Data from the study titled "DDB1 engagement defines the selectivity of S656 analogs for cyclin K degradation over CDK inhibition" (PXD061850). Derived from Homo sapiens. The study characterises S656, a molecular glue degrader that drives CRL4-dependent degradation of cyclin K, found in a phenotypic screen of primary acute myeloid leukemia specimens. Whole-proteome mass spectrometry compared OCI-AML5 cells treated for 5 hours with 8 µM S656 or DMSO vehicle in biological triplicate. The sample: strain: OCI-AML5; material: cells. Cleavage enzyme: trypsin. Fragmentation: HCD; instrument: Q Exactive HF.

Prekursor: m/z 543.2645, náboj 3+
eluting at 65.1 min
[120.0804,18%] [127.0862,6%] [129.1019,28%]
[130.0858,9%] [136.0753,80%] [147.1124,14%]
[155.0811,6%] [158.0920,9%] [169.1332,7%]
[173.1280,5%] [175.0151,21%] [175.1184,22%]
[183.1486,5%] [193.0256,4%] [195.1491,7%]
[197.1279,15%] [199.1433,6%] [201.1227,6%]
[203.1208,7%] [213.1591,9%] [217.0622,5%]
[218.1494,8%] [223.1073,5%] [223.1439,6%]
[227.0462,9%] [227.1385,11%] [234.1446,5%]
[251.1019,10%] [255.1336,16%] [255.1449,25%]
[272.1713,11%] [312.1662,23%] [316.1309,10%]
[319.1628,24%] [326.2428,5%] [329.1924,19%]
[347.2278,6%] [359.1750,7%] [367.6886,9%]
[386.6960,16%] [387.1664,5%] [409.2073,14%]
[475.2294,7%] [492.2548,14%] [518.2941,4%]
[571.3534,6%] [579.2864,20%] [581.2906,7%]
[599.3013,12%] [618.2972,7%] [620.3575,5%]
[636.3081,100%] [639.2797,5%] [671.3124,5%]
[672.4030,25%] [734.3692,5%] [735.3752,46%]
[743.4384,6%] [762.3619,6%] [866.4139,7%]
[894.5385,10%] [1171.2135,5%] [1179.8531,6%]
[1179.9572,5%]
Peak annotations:
636.3081 y6
136.0753 Y immonium
735.3752 y7
255.1449 y2-NH3
312.1662 y3-NH3
175.1184 y1
579.2864 y5
329.1924 y3
255.1336 b2
492.2548 y4
599.3013 b5
272.1713 y2
227.1385 a2
251.1019 SY internal
158.0920 y1-NH3
618.2972 y6-H2O
866.4139 y8
475.2294 y4-NH3
581.2906 b5-H2O
762.3619 b6
155.0811 GP internal
127.0862 GP-CO internal
223.1073 SY-CO internal
734.3692 a6
Possible sequences:
* (+26.02)-IDKTDYMVGSYGPR (prob. 0.90)
Mods: an acetaldehyde adduct on the N-terminus
Calculated mass: 1626.7712 Da
Precursor mass error: +0.3 ppm
Share of listed intensity explained: 56%
Cleavages seen: 10 of 13
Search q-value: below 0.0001
Protein's organism: Homo sapiens
Precursor neutral mass: 1626.772 Da
Residues whose order the peaks leave open: I1-D2, K3-D5